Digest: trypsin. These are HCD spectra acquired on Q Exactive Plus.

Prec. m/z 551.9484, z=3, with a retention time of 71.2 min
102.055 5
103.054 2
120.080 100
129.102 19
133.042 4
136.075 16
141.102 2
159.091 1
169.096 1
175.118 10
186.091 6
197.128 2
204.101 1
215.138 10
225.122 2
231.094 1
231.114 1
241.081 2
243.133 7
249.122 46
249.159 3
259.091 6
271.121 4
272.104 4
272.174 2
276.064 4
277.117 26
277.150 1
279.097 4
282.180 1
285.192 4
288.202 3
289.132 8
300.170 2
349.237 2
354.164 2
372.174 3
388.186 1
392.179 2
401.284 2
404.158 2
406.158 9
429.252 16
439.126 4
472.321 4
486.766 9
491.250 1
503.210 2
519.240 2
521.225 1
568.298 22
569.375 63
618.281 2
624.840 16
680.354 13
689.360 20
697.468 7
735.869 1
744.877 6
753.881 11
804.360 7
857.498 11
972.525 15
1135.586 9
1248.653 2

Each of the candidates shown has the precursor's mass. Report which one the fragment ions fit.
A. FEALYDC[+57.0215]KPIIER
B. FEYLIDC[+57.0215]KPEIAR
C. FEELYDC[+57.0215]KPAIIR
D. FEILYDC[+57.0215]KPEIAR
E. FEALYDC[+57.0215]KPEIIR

C, i.e. FEELYDC[+57.0215]KPAIIR. Matched fragment ions of the b and y series: 4 for A, 4 for B, 20 for C, 4 for D and 6 for E.

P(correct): 0.99
Fragment matches: 175.118 = y1; 288.202 = y2; 401.284 = y3; 472.321 = y4; 569.375 = y5; 285.192 = y5²⁺; 697.468 = y6; 349.237 = y6²⁺; 857.498 = y7; 429.252 = y7²⁺; 972.525 = y8; 486.766 = y8²⁺; 1135.586 = y9; 568.298 = y9²⁺; 624.840 = y10²⁺; 689.360 = y11²⁺; 753.881 = y12²⁺; 277.117 = b2; 406.158 = b3; 519.240 = b4; 680.354 = y11-H2O²⁺; 744.877 = y12-H2O²⁺; 249.122 = a2; 491.250 = a4; 141.102 = internal-PA-CO; 169.096 = internal-PA; 215.138 = internal-EL-CO; 225.122 = internal-EL-H2O; 231.094 = internal-EE-CO; 241.081 = internal-EE-H2O; 243.133 = internal-EL; 259.091 = internal-EE; 276.064 = internal-DC[+57.0215]; 279.097 = internal-YD; 282.180 = internal-PAI; 289.132 = internal-C[+57.0215]K; 354.164 = internal-EEL-H2O; 372.174 = internal-EEL; 392.179 = internal-LYD; 404.158 = internal-DC[+57.0215]K; 439.126 = internal-YDC[+57.0215]; 521.225 = internal-ELYD; 102.055 = E immonium; 120.080 = F immonium; 133.042 = C(cam) immonium; 136.075 = Y immonium